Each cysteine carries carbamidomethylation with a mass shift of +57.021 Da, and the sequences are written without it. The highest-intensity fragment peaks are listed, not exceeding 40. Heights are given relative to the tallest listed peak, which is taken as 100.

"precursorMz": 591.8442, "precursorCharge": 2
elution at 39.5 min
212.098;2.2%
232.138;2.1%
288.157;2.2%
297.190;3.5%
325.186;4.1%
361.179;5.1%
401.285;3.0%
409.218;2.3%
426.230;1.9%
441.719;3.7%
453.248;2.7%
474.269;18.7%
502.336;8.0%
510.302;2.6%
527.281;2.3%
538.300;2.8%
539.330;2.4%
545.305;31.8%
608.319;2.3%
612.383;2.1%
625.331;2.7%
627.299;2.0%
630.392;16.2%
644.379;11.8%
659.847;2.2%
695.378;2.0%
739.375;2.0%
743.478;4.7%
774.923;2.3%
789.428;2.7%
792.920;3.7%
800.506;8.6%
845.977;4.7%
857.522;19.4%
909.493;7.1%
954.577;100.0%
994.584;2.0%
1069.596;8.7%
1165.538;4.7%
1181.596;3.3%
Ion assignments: 325.186 (int(PGGI)); 401.285 (y3+); 453.248 (int(PGGIQ)); 502.336 (y4+); 612.383 (y5-H2O+); 630.392 (y5+); 743.478 (y6+); 800.506 (y7+); 857.522 (y8+); 954.577 (y9+); 1069.596 (y10+)
What it could be:
1. LDPGGIQTLLR (confidence 99%)
Modified residues: none
Formula: C52H91N15O16
Calculated monoisotopic mass: 1181.6768 Da
Mass error: -2.5 ppm
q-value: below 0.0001
Order taken from the database: L9-R11

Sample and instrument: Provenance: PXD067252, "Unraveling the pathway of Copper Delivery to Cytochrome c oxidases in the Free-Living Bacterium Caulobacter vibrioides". This sample is of Caulobacter vibrioides NA1000 origin. The sample: strain: NA1000; material: whole cells. The peptides come from proteins digested with trypsin. The peptides were measured on timsTOF Pro.